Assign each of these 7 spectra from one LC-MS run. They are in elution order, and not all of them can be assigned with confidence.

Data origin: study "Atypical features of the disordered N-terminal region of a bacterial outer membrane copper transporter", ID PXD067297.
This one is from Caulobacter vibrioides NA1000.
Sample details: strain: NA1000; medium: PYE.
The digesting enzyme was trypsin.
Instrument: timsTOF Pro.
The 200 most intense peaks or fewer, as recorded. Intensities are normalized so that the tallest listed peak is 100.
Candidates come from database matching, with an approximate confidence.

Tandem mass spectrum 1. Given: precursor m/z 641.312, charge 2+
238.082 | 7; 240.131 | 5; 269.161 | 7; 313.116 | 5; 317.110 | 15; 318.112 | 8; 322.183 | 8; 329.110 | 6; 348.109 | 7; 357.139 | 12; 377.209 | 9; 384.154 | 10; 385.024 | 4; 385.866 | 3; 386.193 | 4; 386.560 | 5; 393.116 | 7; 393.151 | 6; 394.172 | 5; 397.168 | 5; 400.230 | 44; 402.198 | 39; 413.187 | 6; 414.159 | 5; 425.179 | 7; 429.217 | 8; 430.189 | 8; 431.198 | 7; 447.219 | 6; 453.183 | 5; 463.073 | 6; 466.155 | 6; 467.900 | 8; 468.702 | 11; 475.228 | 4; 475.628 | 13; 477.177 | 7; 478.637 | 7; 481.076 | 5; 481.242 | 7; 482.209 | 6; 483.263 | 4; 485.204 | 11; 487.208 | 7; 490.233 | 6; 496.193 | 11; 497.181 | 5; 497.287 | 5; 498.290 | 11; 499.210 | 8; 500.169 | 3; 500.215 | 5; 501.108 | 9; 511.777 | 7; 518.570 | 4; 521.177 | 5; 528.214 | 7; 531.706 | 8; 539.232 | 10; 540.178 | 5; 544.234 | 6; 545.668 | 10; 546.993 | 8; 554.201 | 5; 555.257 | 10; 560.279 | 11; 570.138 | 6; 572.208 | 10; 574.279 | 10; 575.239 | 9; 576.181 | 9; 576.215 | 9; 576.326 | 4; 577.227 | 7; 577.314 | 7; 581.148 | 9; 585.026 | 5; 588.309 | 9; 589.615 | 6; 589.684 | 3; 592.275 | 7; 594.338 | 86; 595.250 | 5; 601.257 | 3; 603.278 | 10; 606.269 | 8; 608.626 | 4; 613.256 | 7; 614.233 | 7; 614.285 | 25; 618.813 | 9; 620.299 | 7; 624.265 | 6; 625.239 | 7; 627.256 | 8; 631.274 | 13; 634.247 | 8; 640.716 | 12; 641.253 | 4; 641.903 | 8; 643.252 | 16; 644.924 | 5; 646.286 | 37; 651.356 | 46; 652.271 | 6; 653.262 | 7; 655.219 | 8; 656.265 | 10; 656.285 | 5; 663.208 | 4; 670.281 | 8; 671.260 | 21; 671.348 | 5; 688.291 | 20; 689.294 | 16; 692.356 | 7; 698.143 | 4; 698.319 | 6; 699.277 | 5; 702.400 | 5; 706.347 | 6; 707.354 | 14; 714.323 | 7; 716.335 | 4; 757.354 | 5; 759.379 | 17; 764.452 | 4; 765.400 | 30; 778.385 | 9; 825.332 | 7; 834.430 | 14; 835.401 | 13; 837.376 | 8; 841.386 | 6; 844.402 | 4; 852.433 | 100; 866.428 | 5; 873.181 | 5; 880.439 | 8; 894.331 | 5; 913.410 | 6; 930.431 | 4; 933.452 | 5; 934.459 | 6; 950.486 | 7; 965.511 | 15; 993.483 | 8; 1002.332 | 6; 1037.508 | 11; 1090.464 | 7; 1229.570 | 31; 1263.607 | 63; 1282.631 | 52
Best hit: SGDGLSNGPPPGAR
Probability: 99%
Matched intensity: 35%
Protein: Phenylalanine-4-hydroxylase (phhA, Q9A7V7)
Position in protein: 2-15
Fragment assignments:
* 317.110 = b4
* 400.230 = y4
* 402.198 = a5
* 430.189 = b5
* 483.263 = y10^2
* 497.287 = y5
* 499.210 = b6-H2O
* 500.215 = b6-H2O isotope
* 511.777 = y11^2
* 560.279 = y12-H2O^2
* 577.314 = y6-NH3
* 594.338 = y6
* 603.278 = a7
* 613.256 = b7-H2O
* 614.233 = b7-NH3
* 631.274 = b7
* 651.356 = y7
* 670.281 = b8-H2O
* 671.260 = b8-NH3
* 688.291 = b8
* 689.294 = b8 isotope
* 765.400 = y8
* 834.430 = y9-H2O
* 835.401 = y9-NH3
* 852.433 = y9
* 965.511 = y10
* 1090.464 = b13-NH3

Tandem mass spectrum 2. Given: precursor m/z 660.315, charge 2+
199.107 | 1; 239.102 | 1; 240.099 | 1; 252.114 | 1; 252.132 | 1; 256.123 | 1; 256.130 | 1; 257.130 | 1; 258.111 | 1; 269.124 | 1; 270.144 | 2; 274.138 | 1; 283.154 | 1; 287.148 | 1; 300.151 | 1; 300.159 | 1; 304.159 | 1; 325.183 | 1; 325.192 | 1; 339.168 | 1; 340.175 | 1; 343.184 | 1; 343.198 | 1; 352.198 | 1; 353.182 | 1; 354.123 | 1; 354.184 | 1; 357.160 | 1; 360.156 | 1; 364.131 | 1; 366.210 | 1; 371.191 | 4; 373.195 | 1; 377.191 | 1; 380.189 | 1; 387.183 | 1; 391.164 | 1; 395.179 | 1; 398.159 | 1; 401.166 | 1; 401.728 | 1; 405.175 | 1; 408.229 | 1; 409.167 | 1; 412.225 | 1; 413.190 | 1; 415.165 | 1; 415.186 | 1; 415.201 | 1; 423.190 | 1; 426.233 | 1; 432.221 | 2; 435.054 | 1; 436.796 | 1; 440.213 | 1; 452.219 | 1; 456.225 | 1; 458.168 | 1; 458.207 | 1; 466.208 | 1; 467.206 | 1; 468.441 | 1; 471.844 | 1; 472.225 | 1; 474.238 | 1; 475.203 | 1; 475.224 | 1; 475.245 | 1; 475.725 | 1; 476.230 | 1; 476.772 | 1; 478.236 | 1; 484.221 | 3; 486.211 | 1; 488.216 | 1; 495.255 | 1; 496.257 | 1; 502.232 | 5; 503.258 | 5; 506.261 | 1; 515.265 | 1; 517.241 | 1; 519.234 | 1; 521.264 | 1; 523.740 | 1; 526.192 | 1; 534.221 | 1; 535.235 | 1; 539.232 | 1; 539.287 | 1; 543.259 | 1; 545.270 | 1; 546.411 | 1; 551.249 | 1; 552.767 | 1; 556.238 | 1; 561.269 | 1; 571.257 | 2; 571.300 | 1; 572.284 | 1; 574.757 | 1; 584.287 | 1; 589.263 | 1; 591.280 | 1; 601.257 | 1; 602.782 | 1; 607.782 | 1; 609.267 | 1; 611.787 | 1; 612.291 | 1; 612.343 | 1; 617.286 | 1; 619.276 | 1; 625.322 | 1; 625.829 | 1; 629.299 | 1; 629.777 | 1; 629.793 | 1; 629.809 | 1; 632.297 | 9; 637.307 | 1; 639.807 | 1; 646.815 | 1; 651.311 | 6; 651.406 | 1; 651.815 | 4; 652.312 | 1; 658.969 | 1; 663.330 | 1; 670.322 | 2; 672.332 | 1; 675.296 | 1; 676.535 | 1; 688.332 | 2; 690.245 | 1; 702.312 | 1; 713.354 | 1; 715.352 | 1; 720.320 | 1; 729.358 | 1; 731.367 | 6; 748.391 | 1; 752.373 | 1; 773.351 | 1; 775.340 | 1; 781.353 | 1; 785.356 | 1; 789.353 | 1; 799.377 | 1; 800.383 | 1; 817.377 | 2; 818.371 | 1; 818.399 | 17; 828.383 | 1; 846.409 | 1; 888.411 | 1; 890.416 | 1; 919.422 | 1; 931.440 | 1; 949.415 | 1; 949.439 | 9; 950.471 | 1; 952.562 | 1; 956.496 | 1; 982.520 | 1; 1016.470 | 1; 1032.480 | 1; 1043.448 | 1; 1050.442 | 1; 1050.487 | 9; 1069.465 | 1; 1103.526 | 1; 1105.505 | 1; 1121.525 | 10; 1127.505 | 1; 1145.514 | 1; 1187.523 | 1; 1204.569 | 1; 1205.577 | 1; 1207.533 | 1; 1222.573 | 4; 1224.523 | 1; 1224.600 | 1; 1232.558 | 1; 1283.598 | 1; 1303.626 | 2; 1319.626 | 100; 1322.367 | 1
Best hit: PTATMSVEAQER
Probability: 99%
Matched intensity: 85%
Protein: RNA polymerase-binding transcription factor DksA (dksA, B8H0C0)
Position in protein: 120-131
Fragment assignments:
* 199.107 = b2
* 252.132 = b3-H2O
* 256.130 = internal TAT-H2O
* 270.144 = b3
* 274.138 = internal TAT
* 304.159 = y2
* 343.198 = a4
* 353.182 = b4-H2O
* 371.191 = b4
* 391.164 = internal ATMS
* 432.221 = y3
* 474.238 = a5
* 475.224 = y8^2
* 475.725 = y8^2 isotope
* 484.221 = b5-H2O
* 502.232 = b5
* 503.258 = y4
* 561.269 = y10^2
* 571.257 = b6-H2O
* 589.263 = b6
* 602.782 = y11-H2O^2
* 611.787 = y11^2
* 612.291 = y11^2 isotope
* 632.297 = y5
* 651.311 = precursor-H2O^2
* 651.815 = precursor-H2O^2 isotope
* 652.312 = precursor-H2O^2 2nd isotope
* 670.322 = b7-H2O
* 688.332 = b7
* 713.354 = y6-H2O
* 731.367 = y6
* 817.377 = b8
* 818.399 = y7
* 888.411 = b9
* 949.439 = y8
* 1016.470 = b10
* 1032.480 = y9-H2O
* 1050.487 = y9
* 1121.525 = y10
* 1127.505 = b11-H2O
* 1145.514 = b11
* 1204.569 = y11-H2O
* 1205.577 = y11-H2O isotope
* 1222.573 = y11
* 1319.626 = precursor

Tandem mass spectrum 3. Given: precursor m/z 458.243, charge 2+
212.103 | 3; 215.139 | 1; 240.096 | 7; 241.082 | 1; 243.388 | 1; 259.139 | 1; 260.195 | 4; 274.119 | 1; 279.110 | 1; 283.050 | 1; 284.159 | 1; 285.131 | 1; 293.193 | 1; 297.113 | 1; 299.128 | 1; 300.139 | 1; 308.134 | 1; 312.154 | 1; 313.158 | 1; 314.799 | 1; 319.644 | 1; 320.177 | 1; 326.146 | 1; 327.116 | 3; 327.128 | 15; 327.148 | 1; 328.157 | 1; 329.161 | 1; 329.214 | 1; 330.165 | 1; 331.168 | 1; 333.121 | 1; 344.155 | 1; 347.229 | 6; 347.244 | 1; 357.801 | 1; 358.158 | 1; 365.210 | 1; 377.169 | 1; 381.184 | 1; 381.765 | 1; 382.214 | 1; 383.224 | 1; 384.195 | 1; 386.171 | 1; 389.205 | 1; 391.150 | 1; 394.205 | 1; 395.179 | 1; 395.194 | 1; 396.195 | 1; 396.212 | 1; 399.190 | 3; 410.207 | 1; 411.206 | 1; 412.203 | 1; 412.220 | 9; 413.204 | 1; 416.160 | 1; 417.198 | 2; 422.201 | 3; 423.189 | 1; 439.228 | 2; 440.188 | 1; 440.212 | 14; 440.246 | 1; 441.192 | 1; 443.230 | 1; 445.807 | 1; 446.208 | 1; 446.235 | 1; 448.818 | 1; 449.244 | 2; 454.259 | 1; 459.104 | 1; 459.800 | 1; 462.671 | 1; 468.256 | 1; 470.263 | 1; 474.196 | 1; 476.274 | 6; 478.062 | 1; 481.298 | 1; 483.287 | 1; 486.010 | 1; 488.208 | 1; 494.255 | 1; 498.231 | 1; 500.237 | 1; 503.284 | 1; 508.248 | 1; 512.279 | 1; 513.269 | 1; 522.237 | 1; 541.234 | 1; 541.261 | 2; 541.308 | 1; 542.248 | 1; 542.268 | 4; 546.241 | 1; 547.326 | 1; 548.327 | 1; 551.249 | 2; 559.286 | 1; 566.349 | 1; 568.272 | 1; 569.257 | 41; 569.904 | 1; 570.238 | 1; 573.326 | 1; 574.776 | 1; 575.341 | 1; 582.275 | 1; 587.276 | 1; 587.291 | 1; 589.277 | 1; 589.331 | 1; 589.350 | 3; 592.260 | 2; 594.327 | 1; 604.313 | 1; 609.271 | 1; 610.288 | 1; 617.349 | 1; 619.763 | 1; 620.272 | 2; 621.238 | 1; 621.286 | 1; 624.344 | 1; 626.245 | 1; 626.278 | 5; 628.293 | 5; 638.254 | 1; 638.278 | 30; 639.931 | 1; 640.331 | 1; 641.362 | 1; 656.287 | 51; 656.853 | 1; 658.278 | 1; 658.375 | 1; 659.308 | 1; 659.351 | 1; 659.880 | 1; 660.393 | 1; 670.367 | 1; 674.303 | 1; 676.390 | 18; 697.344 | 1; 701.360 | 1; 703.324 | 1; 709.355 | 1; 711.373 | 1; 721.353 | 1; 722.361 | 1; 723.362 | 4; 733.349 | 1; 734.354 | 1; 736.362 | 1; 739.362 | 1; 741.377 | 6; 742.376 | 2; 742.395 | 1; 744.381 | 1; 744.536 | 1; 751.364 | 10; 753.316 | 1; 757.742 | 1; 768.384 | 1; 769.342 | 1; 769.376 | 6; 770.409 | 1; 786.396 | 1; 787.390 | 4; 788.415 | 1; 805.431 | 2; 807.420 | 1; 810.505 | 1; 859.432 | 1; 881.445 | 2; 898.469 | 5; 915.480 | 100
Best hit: QE(-h2o)SIESLK
Probability: 70%
Fragment assignments:
* 212.103 = a2
* 240.096 = b2
* 260.195 = y2
* 312.154 = internal E(-h2o)SI
* 327.128 = b3
* 329.214 = y3-H2O
* 330.165 = internal SIE
* 347.229 = y3
* 394.205 = y7^2
* 412.220 = a4
* 417.198 = internal SIES
* 422.201 = b4-H2O
* 423.189 = b4-NH3
* 440.212 = b4
* 449.244 = precursor-H2O^2
* 476.274 = y4
* 541.261 = a5
* 551.249 = b5-H2O
* 569.257 = b5
* 589.350 = y5
* 628.293 = a6
* 638.278 = b6-H2O
* 656.287 = b6
* 658.375 = y6-H2O
* 659.351 = y6-NH3
* 676.390 = y6
* 741.377 = a7
* 742.376 = a7 isotope
* 751.364 = b7-H2O
* 769.376 = b7
* 915.480 = precursor

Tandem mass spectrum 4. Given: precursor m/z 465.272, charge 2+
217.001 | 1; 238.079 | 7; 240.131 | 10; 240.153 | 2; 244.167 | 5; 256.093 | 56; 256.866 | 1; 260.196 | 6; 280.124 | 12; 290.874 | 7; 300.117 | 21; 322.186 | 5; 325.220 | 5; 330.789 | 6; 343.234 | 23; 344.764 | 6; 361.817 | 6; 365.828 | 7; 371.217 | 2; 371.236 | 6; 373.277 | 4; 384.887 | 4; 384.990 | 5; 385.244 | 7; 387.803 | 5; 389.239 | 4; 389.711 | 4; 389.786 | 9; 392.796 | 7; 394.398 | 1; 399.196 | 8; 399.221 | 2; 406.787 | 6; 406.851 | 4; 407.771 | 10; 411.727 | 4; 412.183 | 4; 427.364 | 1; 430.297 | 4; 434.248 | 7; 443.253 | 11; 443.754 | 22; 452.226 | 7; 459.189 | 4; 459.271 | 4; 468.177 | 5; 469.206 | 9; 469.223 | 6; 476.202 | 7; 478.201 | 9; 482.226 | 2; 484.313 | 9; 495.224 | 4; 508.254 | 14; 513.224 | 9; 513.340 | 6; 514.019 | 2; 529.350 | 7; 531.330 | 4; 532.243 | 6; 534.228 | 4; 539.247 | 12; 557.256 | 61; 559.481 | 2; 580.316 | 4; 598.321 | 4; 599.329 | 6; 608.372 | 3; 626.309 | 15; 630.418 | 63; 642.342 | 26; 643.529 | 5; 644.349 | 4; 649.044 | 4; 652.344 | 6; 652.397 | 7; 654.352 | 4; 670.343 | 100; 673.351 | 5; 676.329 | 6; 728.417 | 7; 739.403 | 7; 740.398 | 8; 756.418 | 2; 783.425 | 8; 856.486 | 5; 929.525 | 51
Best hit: T(-h2o)TDVTGIIK
Probability: 35%
Could also be: TT(-h2o)DVTGIIK - 35%; TTD(-h2o)VTGIIK - 10%
Same sequence; the site is what is uncertain.
Fragment assignments, taking the likeliest candidate:
* 260.196 = y2
* 300.117 = b3
* 373.277 = y3
* 385.244 = internal TGII
* 430.297 = y4
* 482.226 = b5-H2O
* 513.340 = y5-H2O
* 539.247 = b6-H2O
* 557.256 = b6
* 630.418 = y6
* 642.342 = a7
* 670.343 = b7
* 728.417 = y7-NH3
* 783.425 = b8
* 929.525 = precursor

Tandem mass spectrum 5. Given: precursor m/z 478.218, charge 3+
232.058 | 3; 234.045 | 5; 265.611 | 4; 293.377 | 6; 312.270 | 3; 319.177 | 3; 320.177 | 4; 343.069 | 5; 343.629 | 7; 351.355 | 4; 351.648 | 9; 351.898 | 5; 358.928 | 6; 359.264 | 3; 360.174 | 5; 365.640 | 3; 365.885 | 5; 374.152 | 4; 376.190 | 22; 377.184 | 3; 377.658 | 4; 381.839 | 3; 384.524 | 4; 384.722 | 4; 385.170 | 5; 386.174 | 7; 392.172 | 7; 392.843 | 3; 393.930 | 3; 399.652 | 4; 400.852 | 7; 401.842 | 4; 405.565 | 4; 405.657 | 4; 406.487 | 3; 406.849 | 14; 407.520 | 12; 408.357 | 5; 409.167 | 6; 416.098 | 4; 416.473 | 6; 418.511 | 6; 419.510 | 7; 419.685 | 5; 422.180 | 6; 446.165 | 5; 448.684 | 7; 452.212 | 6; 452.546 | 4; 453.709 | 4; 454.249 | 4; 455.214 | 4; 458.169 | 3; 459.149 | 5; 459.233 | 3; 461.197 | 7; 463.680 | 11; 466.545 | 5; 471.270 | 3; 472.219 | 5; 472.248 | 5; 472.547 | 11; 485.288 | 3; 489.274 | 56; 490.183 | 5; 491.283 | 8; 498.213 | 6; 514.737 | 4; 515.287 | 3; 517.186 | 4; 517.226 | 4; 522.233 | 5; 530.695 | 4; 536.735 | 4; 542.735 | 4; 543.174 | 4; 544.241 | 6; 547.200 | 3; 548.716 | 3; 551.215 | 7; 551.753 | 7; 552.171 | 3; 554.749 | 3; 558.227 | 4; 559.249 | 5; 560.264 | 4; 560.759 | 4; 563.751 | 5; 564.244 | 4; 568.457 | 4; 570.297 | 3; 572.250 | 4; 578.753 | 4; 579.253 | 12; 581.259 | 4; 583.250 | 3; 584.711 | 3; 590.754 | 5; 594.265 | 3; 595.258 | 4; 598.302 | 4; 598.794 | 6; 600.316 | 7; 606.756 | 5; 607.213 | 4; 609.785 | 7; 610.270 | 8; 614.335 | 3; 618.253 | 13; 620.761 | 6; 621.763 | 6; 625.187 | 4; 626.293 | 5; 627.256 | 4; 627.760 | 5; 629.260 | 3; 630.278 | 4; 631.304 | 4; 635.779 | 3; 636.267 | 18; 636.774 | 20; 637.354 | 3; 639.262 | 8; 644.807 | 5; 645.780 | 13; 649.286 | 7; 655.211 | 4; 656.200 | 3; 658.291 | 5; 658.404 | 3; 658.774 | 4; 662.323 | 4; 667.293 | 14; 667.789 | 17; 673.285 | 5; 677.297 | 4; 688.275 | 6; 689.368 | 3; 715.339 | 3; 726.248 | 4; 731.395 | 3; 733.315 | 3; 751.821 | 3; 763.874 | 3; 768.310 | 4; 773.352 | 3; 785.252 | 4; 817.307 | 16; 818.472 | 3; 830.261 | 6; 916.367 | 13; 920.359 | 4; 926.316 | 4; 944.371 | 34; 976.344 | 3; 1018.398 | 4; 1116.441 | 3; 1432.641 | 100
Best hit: not identified

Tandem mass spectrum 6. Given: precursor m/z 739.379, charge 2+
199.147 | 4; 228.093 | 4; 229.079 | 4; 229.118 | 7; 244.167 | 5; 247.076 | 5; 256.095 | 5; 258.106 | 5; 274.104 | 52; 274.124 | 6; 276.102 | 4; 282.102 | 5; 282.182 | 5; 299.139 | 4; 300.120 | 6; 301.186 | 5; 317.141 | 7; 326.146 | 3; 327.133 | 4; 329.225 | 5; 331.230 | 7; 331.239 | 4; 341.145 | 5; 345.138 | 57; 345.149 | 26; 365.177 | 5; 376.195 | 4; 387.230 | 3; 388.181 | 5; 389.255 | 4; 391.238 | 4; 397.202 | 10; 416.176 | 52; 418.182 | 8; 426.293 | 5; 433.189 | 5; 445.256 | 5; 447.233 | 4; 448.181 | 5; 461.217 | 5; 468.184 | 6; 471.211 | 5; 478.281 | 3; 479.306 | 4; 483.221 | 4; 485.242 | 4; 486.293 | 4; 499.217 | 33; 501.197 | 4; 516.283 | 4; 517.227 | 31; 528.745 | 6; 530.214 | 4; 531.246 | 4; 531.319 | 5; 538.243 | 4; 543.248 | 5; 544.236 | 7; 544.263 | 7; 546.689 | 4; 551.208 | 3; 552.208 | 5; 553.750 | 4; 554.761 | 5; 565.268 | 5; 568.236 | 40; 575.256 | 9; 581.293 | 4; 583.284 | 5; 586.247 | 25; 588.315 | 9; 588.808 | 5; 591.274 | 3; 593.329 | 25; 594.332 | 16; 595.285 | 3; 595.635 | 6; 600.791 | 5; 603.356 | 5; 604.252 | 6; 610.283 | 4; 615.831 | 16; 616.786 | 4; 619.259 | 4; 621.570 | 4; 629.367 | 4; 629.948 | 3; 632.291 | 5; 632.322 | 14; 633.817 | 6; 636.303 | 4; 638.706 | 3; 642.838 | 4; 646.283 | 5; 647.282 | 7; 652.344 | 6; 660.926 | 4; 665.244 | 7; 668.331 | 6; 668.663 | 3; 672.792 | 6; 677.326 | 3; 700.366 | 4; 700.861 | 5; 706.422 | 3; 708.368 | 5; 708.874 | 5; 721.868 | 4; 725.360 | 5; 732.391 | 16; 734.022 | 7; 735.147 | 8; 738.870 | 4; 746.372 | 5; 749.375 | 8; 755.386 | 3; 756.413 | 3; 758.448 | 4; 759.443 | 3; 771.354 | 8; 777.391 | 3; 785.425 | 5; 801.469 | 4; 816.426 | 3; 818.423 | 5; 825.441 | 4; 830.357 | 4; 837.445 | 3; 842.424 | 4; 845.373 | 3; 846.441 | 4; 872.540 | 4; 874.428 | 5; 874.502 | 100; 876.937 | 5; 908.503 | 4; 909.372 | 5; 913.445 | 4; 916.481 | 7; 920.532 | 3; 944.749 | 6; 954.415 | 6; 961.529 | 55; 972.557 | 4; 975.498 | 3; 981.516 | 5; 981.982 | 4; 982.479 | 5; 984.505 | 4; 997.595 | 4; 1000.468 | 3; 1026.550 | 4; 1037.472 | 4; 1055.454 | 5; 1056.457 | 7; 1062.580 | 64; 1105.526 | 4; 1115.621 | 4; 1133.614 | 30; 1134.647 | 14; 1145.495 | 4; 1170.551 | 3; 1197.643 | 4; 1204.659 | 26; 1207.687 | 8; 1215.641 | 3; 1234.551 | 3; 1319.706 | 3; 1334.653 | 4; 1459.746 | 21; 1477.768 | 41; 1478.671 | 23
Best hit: (cam)-TDAATSPALDFIAK
Probability: 65%
Could also be: TD(cam)AATSPALDFIAK - 10%
Same sequence; the site is what is uncertain.
Fragment assignments, taking the likeliest candidate:
* 229.118 = internal LD
* 256.095 = b2-H2O
* 258.106 = internal DAA
* 274.104 = b2
* 282.182 = internal PAL
* 317.141 = a3
* 327.133 = b3-H2O
* 331.230 = y3
* 345.138 = b3
* 388.181 = a4
* 416.176 = b4
* 499.217 = b5-H2O
* 517.227 = b5
* 586.247 = b6-H2O
* 593.329 = y5
* 594.332 = y5 isotope
* 604.252 = b6
* 706.422 = y6
* 874.502 = y8
* 961.529 = y9
* 1000.468 = b10
* 1062.580 = y10
* 1115.621 = y11-H2O
* 1133.614 = y11
* 1204.659 = y12

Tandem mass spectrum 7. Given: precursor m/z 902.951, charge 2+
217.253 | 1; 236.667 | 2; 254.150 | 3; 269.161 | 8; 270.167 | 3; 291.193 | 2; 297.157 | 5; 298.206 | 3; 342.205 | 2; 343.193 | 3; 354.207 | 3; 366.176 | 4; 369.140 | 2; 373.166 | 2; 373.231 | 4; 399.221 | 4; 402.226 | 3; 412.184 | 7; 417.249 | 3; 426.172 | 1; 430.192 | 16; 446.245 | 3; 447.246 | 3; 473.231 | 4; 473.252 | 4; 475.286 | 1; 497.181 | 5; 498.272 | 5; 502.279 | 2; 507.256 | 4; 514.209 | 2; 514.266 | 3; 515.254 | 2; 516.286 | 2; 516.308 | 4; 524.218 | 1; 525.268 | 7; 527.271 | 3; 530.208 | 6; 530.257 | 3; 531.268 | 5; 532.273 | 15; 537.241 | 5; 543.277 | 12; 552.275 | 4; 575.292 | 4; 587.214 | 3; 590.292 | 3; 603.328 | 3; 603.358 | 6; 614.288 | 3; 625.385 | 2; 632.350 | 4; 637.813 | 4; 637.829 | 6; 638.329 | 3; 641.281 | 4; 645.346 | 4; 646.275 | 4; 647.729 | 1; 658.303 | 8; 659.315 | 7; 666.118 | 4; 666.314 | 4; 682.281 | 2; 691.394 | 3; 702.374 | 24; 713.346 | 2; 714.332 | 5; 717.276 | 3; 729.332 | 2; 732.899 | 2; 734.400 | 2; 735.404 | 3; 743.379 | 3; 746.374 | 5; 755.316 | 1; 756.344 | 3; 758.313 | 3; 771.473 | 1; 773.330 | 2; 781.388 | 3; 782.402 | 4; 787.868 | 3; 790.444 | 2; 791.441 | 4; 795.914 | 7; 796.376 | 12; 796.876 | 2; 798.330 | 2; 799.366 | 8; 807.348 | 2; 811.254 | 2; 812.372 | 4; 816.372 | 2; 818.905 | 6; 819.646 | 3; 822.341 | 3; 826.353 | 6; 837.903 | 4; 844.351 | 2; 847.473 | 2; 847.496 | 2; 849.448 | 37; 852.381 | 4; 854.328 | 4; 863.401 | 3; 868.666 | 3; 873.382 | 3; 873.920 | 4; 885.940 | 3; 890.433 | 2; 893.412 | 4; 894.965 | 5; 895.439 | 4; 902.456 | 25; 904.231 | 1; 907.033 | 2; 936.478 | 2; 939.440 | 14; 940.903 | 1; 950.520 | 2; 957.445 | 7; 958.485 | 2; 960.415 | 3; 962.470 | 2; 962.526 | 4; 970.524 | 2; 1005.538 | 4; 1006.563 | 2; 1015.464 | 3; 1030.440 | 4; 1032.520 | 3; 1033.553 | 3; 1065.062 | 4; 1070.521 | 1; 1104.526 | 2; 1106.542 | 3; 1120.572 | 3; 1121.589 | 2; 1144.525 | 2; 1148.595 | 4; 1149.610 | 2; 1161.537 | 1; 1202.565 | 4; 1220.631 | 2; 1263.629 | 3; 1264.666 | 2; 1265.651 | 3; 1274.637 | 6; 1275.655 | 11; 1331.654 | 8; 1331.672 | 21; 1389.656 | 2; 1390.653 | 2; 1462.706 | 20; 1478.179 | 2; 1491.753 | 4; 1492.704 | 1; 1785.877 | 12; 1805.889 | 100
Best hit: LVEMGPGDGTLMSDLLR via the M+1 peak
Probability: 99%
Matched intensity: 19%
Protein: Conserved hypothetical cytosolic protein (CCNA_00524, A0A0H3C5N5)
Position in protein: 80-96
Fragment assignments:
* 342.205 = b3
* 473.252 = b4
* 516.308 = y4
* 530.257 = b5
* 552.275 = y10-NH3^2
* 603.358 = y5
* 637.829 = y12^2
* 638.329 = y12^2 isotope
* 734.400 = y6
* 735.404 = y6 isotope
* 787.868 = y15-NH3^2
* 796.376 = y15^2
* 796.876 = y15^2 isotope
* 799.366 = b8
* 847.473 = y7
* 902.456 = precursor^2
* 939.440 = b10-H2O
* 957.445 = b10
* 1005.538 = y9
* 1070.521 = b11
* 1120.572 = y10
* 1274.637 = y12
* 1331.654 = y13
* 1462.706 = y14